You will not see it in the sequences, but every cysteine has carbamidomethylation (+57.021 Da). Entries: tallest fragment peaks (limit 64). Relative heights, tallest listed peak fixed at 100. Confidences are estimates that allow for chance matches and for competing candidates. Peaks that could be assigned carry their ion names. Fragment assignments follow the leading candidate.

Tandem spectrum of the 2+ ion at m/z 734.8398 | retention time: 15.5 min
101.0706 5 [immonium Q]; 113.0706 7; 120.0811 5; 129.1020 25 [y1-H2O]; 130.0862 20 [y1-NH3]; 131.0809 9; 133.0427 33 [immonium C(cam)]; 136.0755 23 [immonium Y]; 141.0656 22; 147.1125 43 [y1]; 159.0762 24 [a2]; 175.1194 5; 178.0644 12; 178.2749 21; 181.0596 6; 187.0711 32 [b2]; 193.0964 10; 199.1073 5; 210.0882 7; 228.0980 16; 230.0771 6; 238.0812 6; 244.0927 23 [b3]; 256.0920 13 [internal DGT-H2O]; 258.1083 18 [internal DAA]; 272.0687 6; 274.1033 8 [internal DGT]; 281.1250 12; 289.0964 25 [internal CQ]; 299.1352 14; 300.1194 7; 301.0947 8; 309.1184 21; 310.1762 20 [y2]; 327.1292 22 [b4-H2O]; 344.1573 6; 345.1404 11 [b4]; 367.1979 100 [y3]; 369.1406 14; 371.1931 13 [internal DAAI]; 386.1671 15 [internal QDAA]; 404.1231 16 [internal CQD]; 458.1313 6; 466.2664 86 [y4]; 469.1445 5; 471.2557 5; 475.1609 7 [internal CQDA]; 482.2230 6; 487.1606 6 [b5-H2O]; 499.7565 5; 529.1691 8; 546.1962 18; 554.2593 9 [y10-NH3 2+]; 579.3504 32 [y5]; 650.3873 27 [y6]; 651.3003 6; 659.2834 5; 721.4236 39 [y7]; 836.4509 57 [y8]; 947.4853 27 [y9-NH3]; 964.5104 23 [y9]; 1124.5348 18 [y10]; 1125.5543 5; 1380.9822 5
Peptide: ADGTCQDAAIVGYK
Confidence: almost certain, 99%
Runners-up: -
Mods: only the fixed ones | Molecular formula: C61H97N17O23S | Monoisotopic mass: 1467.6664 Da | Error: -0.9 ppm | Matched intensity: 73% | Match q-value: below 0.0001 | Protein match: Profilin-1 (PFN1, P07737) | Residues: 13-26 | Taxon: Homo sapiens | Measured neutral mass: 1467.665 Da | Cleavage: one end was not made by the enzyme | Order not shown by the fragments: A1-D2

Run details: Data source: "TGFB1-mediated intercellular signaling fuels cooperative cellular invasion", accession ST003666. Sampled organism(s): Homo sapiens. The sample: material: conditioned medium; strain: follower subpopulation. The protease used was trypsin. These are HCD spectra acquired on Thermo Orbitrap Fusion Lumos Tribrid.